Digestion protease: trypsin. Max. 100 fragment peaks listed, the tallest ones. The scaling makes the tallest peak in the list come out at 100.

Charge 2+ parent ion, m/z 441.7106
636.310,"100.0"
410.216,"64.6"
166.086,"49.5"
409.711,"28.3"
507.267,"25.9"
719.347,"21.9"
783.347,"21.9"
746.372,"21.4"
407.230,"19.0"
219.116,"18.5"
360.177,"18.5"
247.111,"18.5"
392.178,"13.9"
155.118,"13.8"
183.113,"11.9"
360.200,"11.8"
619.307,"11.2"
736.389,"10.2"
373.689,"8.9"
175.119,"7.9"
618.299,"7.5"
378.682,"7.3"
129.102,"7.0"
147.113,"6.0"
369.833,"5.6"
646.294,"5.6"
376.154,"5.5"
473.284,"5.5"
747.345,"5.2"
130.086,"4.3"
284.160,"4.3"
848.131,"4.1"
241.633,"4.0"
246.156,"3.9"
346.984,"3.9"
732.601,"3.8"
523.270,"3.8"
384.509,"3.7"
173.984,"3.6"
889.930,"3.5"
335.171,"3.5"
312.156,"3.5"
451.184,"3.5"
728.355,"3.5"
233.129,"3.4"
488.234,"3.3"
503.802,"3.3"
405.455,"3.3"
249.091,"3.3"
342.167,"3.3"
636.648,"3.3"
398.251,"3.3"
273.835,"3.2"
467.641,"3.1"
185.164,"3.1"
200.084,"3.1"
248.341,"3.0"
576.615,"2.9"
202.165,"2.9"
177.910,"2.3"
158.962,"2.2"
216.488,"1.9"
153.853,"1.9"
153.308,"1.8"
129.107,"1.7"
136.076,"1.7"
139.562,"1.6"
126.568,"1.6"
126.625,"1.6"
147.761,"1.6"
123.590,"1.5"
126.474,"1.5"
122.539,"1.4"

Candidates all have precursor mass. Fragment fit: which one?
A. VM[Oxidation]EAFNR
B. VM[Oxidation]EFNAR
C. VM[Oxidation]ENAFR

Answer: B

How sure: 0.99
Peak annotations:
636.310  y5
409.711  p-CH4SO²⁺
507.267  y4
719.347  y6-CH4SO
783.347  y6
219.116  a2
360.177  y6-CH4SO²⁺
247.111  b2
392.178  y6²⁺
183.113  b2-CH4SO
360.200  y3
175.119  y1
618.299  y5-H2O
376.154  b3
246.156  y2
312.156  b3-CH4SO